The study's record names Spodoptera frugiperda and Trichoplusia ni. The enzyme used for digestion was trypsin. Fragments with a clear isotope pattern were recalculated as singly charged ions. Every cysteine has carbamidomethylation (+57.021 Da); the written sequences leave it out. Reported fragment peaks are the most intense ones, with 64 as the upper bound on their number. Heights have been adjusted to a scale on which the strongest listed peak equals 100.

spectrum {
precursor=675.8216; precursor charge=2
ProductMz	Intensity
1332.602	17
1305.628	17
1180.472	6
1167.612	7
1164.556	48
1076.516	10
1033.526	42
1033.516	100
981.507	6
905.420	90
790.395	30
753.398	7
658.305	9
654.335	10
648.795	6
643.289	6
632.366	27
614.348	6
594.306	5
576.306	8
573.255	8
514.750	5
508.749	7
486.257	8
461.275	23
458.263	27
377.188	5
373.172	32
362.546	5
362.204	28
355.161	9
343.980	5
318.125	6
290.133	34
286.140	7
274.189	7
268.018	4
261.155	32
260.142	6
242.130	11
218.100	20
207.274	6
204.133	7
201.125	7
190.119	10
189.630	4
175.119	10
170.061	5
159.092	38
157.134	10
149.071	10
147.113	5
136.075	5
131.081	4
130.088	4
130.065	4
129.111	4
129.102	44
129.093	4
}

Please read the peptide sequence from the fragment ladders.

With m/z 675.8216 and charge 2+, the precursor has a neutral mass of 1349.629 Da.

The y series is read from the C-terminus and starts from water plus a proton (19.018):
y1 147.113: +128.095 = K
y2 204.133: +57.020 = G
y3 261.155: +57.022 = G
y4 362.204: +101.049 = T
y5 461.275: +99.071 = V
y6 576.306: +115.031 = D
y8 790.395: +214.089 = a gap that may be D + V (this step gives no order)
y9 905.420: +115.025 = D
y10 1033.516: +128.096 = K
y11 1164.556: +131.040 = M
From the final y ion to the whole peptide (MH+): 186.08 = W

Partial sequence: WMKD<214.089>DVTGGK.

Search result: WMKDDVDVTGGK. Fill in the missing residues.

DV weighs 214.095, for the gap of 214.089.
The whole peptide comes to 1349.629 Da, against 1349.629 measured.

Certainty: confident
Peak identities:
- 129.102: y1-H2O
- 130.088: y1-NH3
- 147.113: y1
- 159.092: immonium W
- 201.125: internal VT
- 204.133: y2
- 260.142: internal MK
- 261.155: y3
- 290.133: a2
- 318.125: b2
- 362.204: y4
- 373.172: internal DVTG
- 461.275: y5
- 508.749: y10-NH3 2+
- 576.306: y6
- 790.395: y8
- 905.420: y9
- 1033.516: y10
- 1164.556: y11